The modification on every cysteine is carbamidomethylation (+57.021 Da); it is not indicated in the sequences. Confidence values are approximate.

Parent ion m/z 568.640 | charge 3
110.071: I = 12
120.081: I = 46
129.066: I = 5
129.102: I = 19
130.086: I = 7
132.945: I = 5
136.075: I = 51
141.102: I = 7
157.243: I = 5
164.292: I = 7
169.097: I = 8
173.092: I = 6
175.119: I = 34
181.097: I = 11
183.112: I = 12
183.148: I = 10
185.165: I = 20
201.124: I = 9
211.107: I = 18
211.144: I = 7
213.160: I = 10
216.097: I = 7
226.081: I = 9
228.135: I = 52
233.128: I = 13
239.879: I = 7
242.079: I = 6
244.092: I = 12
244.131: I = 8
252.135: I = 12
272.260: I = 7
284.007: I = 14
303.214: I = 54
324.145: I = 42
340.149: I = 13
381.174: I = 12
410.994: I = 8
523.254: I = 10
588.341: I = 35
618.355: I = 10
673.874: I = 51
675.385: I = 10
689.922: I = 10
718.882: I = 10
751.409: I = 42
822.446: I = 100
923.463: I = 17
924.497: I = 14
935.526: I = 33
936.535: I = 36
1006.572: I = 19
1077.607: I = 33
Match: INEPTAAAIAYGLDKR with an M+1 precursor
Match confidence: fairly high, 90%
Intensity explained: 61%; From protein: Endoplasmic reticulum chaperone BiP (HSPA5, P11021); Protein positions: 199-214; Stretches of unproven order: I1-N2, P4-A6, G12-D14
Fragment assignments:
m/z 136.075: imm(Y)
m/z 173.092: int. TA
m/z 175.119: y1+
m/z 211.107: b2-NH3+
m/z 216.097: int. NE-CO
m/z 226.081: int. NE-H2O
m/z 228.135: b2+
m/z 244.092: int. NE
m/z 244.131: int. DK
m/z 303.214: y2+
m/z 340.149: b3-NH3+
m/z 588.341: y5+
m/z 673.874: y13++
m/z 751.409: y6+
m/z 822.446: y7+
m/z 935.526: y8+
m/z 936.535: y8+ 13C
m/z 1006.572: y9+
m/z 1077.607: y10+

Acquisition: Biological source: Homo sapiens. Peptides were fragmented with HCD.